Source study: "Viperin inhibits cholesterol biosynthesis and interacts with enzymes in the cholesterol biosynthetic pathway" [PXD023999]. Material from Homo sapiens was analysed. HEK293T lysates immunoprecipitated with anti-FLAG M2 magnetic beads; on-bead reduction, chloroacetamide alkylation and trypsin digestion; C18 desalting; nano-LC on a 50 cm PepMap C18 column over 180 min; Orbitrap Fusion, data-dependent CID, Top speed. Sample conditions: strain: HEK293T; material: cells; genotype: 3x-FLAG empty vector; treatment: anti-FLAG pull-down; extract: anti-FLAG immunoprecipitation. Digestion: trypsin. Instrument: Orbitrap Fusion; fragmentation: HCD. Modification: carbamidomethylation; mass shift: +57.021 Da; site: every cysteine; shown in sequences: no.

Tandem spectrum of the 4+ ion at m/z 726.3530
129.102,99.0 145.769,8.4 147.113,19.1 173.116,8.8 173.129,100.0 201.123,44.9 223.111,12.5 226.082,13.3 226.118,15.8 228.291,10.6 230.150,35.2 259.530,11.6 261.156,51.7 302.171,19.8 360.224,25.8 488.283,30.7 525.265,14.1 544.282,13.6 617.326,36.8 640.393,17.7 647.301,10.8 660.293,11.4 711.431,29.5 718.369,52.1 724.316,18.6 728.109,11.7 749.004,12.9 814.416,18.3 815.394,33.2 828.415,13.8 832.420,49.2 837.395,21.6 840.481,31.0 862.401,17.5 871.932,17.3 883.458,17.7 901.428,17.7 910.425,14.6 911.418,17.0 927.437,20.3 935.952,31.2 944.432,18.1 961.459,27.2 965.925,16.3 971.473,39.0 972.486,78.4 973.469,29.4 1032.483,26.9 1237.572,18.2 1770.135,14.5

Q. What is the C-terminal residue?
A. Lysine, symbol K.

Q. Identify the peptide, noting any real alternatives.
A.
  SLTKPLAENEEGEKQSEAENTEQVNK (confident)

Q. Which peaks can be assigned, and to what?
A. y1 at 147.113; y2 at 261.156; y3 at 360.224; y4 at 488.283; y5 at 617.326; y6 at 718.369; y7 at 832.420; y8 at 961.459; y9 at 1032.483; y16^2 at 910.425; y24^3 at 901.428; b2 at 201.123; b3 at 302.171; b6 at 640.393; b7 at 711.431; b8 at 840.481; b17^2 at 935.952; b18^2 at 971.473; y1-H2O at 129.102; y7-H2O at 814.416; y7-NH3 at 815.394; y8-NH3 at 944.432; y15-NH3^2 at 837.395; y17-H2O^2 at 965.925; b17-NH3^2 at 927.437; a2 at 173.129; int. TK at 230.150; int. PLAEN at 525.265

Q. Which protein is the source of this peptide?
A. Protein FAM114A2 (FAM114A2, Q9NRY5), residues 343 to 368.